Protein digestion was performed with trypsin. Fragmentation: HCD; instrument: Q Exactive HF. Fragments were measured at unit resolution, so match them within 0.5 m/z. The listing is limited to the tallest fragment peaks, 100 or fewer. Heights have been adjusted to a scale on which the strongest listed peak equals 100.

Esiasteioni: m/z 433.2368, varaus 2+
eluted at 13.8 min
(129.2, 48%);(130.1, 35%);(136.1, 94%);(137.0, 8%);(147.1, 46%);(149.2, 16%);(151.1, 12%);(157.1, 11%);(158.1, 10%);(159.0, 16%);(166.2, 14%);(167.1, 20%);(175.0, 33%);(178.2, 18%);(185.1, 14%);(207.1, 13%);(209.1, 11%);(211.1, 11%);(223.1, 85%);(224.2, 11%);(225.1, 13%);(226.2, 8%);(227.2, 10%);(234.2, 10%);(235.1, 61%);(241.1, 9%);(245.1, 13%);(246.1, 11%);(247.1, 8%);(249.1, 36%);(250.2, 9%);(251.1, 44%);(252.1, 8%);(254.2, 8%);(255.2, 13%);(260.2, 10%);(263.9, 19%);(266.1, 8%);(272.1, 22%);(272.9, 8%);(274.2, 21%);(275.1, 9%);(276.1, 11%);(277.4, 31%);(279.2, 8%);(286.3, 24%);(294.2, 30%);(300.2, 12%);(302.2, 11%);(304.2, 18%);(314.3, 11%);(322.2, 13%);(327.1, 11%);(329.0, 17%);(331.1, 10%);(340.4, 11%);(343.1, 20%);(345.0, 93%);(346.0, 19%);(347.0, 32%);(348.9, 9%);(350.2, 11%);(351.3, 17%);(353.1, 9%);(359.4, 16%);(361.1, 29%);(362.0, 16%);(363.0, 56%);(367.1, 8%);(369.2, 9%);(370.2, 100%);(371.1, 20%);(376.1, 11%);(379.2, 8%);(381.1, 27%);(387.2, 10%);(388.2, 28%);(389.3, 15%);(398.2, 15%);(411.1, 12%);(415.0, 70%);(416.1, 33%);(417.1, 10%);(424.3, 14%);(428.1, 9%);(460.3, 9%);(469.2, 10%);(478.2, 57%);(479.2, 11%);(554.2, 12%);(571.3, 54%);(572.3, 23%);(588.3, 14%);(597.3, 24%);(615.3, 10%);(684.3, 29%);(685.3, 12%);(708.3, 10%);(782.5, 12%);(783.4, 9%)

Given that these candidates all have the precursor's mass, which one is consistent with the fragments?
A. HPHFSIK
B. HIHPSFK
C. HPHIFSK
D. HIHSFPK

B: HIHPSFK.

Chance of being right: 98%
Fragment matches:
- b3-H2O, 370.2
- a2, 223.1
- y4, 478.2
- y1-H2O, 129.2
- y1, 147.1
- b2, 251.1
- y2, 294.2
- b3, 388.2
- y3, 381.1
- y5-H2O, 597.3
- b3-H2O isotope, 371.1
- precursor-H2O^2, 424.3
- b5-H2O, 554.2
- y4 isotope, 479.2
- y5, 615.3
- y4-H2O, 460.3